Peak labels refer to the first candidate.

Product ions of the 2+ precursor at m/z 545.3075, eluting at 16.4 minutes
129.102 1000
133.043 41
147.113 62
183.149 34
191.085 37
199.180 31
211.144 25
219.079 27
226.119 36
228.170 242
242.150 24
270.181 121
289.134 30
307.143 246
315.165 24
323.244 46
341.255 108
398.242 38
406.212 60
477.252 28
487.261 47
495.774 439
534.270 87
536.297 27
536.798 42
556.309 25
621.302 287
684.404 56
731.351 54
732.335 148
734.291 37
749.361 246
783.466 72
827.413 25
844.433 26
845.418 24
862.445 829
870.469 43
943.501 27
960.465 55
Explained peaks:
y1-H2O+ 129.10
y8+ 862.45
y9++ 495.77
y6+ 621.30
y7+ 749.36
y2+ 307.14
b2+ 228.17
y7-NH3+ 732.34
b3+ 341.26
y5+ 534.27
b8+ 783.47
y1+ 147.11
y3+ 406.21
b7+ 684.40
y7-H2O+ 731.35
y9-NH3++ 487.26
b3-H2O+ 323.24
precursor-NH3++ 536.80
C(cam) immonium 133.04
y2-H2O+ 289.13
y4+ 477.25
b9+ 943.50
precursor-H2O++ 536.30
y8-H2O+ 844.43
b2-NH3+ 211.14
int(LQ) 242.15
y8-NH3+ 845.42
int(SGAV) 315.17
Top candidate: VKLQSGAVC[Carbamidomethyl]K
Confidence in the match: high
Other candidates: none
Modifications: carbamidomethylation on C9
Chemical formula: C46H84N14O14S
Theoretical neutral mass: 1088.6012 Da
Intensity explained: 90%
Bonds covered: 9 of 9
Order not fixed by the main ion series: none

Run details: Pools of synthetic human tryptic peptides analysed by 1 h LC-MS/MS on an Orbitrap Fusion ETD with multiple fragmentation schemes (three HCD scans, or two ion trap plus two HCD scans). Experimental condition: run type: standard. Fragmentation | HCD. These are synthetic peptides, not a digest.